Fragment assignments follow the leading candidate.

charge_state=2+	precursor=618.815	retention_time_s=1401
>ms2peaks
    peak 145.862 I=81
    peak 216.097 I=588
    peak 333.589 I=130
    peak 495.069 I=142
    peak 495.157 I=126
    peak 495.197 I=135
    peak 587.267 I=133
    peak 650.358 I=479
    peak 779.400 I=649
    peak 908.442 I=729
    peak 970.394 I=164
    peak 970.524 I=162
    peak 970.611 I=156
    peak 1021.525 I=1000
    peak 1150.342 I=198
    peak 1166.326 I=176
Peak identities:
* 650.358 = y5
* 779.400 = y6 +E
* 908.442 = y7 +E
* 1021.525 = y8 +I
* 216.097 = b2 +SQ
* 587.267 = b5 +IEE
Hits:
- SQIEEFVQTR (confidence 90%)
Chemical formula: C53H85N15O19
Theoretical neutral mass: 1235.6146 Da
Matched intensity: 71%
Observed mass: 1235.615 Da
Order not shown by the fragments: S1-Q2, F6-R10

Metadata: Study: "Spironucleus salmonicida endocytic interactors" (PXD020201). The analysed material came from Spironucleus salmonicida. Sample details: extract: native anti-HA co-immunoprecipitation eluate. Digestion was done with trypsin. Spectra from Orbitrap Fusion Lumos.